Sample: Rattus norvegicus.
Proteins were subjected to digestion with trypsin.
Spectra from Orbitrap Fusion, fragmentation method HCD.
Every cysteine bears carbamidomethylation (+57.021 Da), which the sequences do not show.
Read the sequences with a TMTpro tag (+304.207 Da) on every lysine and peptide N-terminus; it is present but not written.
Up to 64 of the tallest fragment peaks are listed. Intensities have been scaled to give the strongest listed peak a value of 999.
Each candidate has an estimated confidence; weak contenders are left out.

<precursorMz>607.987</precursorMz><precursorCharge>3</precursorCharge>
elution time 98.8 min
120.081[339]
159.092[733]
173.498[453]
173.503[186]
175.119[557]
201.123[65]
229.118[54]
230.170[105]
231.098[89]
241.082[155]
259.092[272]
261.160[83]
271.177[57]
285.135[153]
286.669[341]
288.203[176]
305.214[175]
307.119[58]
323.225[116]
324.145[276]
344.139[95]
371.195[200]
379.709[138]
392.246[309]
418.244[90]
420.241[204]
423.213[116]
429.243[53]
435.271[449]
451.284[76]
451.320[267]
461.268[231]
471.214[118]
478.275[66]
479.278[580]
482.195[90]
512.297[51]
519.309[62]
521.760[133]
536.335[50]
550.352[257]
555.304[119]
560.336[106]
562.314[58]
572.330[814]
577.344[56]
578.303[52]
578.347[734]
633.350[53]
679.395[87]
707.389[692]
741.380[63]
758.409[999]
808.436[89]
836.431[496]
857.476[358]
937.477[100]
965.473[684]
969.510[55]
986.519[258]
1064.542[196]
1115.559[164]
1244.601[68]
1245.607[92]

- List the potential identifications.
  ESSVEEVWHFLR
Confidence: high

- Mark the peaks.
  imm F (120.081); imm W (159.092); y1 (175.119); internal VE-CO (201.123); internal VE (229.118); internal EE-CO (231.098); internal EE-H2O (241.082); internal EE (259.092); internal FL (261.160); y2-NH3 (271.177); internal HF (285.135); y4^2 (286.669); y2 (288.203); tag ion (305.214); internal WH (324.145); y5-NH3^2 (371.195); y5^2 (379.709); y3-NH3 (418.244); internal VWH (423.213); y6^2 (429.243); y3 (435.271); internal WHF (471.214); y4-NH3 (555.304); y4 (572.330); a4 (679.395); b4 (707.389); y5-NH3 (741.380); y5 (758.409); a5 (808.436); b5 (836.431); y6 (857.476); a6 (937.477); b6 (965.473); y7 (986.519); b7 (1064.542); y8 (1115.559)

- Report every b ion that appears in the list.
  b4, b5, b6 and b7.